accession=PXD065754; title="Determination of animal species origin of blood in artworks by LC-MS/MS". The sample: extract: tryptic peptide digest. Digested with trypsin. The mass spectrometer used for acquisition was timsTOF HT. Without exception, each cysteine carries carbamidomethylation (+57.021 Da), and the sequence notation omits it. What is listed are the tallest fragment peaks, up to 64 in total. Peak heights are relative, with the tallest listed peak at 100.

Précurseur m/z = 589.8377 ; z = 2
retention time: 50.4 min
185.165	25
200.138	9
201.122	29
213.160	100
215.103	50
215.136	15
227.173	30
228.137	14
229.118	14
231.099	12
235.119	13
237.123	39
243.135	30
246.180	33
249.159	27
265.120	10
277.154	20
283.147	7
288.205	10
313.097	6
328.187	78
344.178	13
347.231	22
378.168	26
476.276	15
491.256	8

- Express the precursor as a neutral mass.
  The value is 1177.661 Da, the product of (m/z − 1.00728) and 2.

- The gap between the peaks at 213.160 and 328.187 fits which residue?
  Gap of 115.027 observed, consistent with residue mass 115.027 for aspartate (D).

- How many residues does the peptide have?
  Number of residues: 10.

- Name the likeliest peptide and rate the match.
  LVDVYLETVK (confidence 98%)

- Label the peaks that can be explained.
  213.160 (b2) | 328.187 (b3) | 215.103 (internal VD) | 246.180 (y2) | 243.135 (internal LE) | 201.122 (internal TV) | 249.159 (internal YL-CO) | 378.168 (internal DVY) | 185.165 (a2) | 347.231 (y3) | 277.154 (internal YL) | 476.276 (y4) | 231.099 (internal ET)

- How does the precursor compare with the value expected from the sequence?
  The error is +1.2 ppm, given a calculated m/z of 589.8370.

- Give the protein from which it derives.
  Apolipoprotein A-I (A0A8B9EF00, Anser cygnoides), residues 43 to 52 (not unique: other genes encoding it, 3).

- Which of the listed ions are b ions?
  b2 and b3.

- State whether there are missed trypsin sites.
  No missed sites.